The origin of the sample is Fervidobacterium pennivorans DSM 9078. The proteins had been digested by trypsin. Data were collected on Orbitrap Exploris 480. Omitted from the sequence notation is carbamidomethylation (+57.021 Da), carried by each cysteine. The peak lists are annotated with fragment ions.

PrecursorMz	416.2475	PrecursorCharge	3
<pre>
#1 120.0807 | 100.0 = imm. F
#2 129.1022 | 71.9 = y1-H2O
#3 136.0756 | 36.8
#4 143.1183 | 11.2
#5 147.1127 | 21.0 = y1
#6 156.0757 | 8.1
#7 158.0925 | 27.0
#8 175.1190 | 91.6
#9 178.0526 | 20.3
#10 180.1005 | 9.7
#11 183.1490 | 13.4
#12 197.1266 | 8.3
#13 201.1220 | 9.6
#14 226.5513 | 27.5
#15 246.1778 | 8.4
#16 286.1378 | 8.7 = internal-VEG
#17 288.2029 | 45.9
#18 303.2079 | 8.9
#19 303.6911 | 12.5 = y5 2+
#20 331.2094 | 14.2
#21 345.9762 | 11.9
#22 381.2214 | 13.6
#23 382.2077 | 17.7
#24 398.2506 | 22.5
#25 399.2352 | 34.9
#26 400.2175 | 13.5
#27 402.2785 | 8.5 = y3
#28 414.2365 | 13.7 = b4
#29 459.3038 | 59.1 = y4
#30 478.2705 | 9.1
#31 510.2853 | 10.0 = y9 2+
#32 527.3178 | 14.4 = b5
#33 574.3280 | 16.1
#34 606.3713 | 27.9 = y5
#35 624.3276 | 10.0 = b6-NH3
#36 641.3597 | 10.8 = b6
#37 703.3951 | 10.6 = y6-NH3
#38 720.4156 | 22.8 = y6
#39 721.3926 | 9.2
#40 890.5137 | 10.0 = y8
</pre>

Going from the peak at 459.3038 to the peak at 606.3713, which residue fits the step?
Gap of 147.0675 observed, consistent with residue mass 147.0684 for phenylalanine (F).

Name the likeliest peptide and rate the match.
KVEGINFGVRK, 99%

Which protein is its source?
Protein translocase subunit SecA (secA, H9UDU6), residues 634 to 644.